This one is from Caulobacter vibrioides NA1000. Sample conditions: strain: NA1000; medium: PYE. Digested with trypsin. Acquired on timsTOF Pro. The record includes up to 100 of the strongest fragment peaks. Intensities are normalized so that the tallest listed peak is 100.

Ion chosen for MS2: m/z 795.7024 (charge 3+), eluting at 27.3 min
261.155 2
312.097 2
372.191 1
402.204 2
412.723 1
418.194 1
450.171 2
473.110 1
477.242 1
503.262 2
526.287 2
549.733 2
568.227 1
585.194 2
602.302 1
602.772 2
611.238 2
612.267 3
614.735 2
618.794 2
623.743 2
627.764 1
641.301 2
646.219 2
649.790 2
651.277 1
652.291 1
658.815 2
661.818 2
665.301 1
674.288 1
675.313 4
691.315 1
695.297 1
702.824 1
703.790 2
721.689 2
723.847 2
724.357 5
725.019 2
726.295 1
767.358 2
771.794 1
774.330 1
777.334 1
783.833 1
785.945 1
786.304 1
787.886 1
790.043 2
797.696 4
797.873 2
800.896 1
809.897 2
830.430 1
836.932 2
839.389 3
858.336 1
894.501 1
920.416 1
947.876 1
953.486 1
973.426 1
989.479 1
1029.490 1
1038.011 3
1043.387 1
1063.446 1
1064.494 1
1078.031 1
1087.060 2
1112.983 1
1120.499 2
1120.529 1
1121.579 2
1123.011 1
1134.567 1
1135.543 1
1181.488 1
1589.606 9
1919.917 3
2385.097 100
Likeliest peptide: C[Pyro-carbamidomethyl]APPGNKPETSEENAC[Carbamidomethyl]RPFLK, weak, 40%; another sequence or form, weak, 60%
Precursor neutral mass: 2384.085 Da
Matched peaks: 839.389 [y14 2+], 1919.917 [y16], 402.204 [y6-NH3 2+], 503.262 [y8 2+], 312.097 [b3], 774.330 [b15-H2O 2+], 1063.446 [b19 2+], 1134.567 [y9]